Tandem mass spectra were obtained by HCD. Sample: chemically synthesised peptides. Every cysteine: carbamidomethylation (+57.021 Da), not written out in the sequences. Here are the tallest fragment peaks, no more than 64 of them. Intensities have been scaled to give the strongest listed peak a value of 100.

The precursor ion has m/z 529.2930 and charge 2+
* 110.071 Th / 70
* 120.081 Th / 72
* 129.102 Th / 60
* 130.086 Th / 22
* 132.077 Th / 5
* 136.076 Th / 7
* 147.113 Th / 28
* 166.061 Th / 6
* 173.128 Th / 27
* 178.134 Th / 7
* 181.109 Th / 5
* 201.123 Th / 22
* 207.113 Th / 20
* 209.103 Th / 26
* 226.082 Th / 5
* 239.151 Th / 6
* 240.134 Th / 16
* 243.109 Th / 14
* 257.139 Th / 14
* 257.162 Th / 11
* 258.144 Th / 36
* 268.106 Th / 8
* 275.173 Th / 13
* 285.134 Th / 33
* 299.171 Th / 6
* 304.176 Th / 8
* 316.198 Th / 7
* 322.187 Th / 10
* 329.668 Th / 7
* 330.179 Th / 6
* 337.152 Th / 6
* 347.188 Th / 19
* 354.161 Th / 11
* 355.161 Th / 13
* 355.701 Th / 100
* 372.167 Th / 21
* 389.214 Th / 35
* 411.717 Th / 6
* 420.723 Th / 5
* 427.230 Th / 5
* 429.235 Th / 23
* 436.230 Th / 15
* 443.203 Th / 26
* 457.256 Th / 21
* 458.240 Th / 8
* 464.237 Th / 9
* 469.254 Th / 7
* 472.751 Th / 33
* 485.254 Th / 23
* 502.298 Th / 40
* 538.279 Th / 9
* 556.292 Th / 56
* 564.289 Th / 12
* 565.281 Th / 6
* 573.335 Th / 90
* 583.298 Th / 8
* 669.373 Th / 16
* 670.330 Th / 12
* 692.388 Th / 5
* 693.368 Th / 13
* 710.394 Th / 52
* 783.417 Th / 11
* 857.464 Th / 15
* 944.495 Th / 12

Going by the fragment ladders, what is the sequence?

The 2+ precursor ion, m/z 529.2930, has neutral mass 1056.571 Da.

y-ion series, C-terminus onward, starting at 19.018 (water plus a proton):
y1 147.113: +128.095 = K
y2 275.173: +128.060 = Q
y3 389.214: +114.041 = N
y4 502.298: +113.084 = L/I
y5 573.335: +71.037 = A
y6 710.394: +137.059 = H
y7 857.464: +147.070 = F
y8 944.495: +87.031 = S
MH+ minus the last y ion: 113.08 = L/I

Start at 1.007 (a proton) and follow the b series from the N-terminus:
b2 201.123: +200.116 = perhaps L/I + S, or T + V (order unknown)
b4 485.254: +284.131 = perhaps F + H (order unknown)
b5 556.292: +71.038 = A
b6 669.373: +113.081 = L/I
b7 783.417: +114.044 = N
Difference between MH+ less water and the last b ion: 256.15 = perhaps K + Q (order unknown)

We match the spectrum to LSFHALNQK, calculated mass 1056.572 Da. These steps cannot tell L from I.

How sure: 0.99
Labelled peaks:
* 110.071 = imm(H)
* 120.081 = imm(F)
* 129.102 = y1-H2O
* 130.086 = y1-NH3
* 147.113 = y1
* 173.128 = a2
* 181.109 = int(HA-CO)
* 201.123 = b2
* 209.103 = int(HA)
* 243.109 = int(NQ)
* 257.139 = int(FH-CO)
* 257.162 = y2-H2O
* 258.144 = y2-NH3
* 275.173 = y2
* 285.134 = int(FH)
* 299.171 = int(ALN)
* 322.187 = int(HAL)
* 330.179 = b3-H2O
* 347.188 = y6-NH3 2+
* 355.701 = y6 2+
* 372.167 = int(SFH)
* 389.214 = y3
* 420.723 = y7-NH3 2+
* 427.230 = int(ALNQ)
* 429.235 = y7 2+
* 436.230 = int(HALN)
* 443.203 = int(SFHA)
* 457.256 = a4
* 464.237 = y8-NH3 2+
* 469.254 = int(FHAL)
* 472.751 = y8 2+
* 485.254 = b4
* 502.298 = y4
* 538.279 = b5-H2O
* 556.292 = b5
* 573.335 = y5
* 669.373 = b6
* 693.368 = y6-NH3
* 710.394 = y6
* 783.417 = b7
* 857.464 = y7
* 944.495 = y8